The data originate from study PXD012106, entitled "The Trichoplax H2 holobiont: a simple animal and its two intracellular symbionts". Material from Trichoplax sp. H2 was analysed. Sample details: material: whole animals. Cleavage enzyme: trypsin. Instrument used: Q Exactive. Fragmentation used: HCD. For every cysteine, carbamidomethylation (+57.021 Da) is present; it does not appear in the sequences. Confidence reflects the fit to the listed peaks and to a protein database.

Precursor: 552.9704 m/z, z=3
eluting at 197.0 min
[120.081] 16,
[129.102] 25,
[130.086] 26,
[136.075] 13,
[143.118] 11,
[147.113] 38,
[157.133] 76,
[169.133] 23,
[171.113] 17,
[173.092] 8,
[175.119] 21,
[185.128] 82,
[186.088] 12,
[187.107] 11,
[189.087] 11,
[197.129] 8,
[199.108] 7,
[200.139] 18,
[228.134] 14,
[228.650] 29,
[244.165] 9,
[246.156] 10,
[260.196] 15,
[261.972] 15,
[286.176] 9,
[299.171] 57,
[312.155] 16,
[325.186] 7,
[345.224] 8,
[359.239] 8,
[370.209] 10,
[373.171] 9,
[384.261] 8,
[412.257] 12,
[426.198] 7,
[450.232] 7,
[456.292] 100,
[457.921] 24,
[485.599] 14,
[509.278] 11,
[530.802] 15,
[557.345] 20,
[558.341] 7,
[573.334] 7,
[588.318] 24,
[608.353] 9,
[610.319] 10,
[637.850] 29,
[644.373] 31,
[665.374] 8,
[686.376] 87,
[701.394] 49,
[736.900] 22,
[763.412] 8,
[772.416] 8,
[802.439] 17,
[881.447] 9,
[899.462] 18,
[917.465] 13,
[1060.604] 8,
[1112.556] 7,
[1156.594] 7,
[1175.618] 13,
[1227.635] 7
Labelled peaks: 143.118 -> int(GL-CO), 157.133 -> a2, 171.113 -> int(GL), 175.119 -> y1, 185.128 -> b2, 186.088 -> int(AN), 189.087 -> int(ST), 199.108 -> int(TP), 200.139 -> int(NL-CO), 228.134 -> int(NL), 228.650 -> y4++, 246.156 -> y2, 299.171 -> b3, 359.239 -> y3, 370.209 -> int(ANLA), 373.171 -> int(SGLD), 384.261 -> a4, 412.257 -> b4, 450.232 -> y9-H2O++, 456.292 -> y4, 557.345 -> y5, 610.319 -> b7-NH3, 644.373 -> y6, 701.394 -> y7, 802.439 -> y8, 899.462 -> y9-H2O, 917.465 -> y9, 1156.594 -> y12-H2O, 1227.635 -> y13-H2O
Possible sequences: {"IANLASGLDTGSTPIAR": "99%"}
Mods: none | Intensity explained: 55% | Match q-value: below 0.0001 | Residues whose order the peaks leave open: I1-A2, A5-L8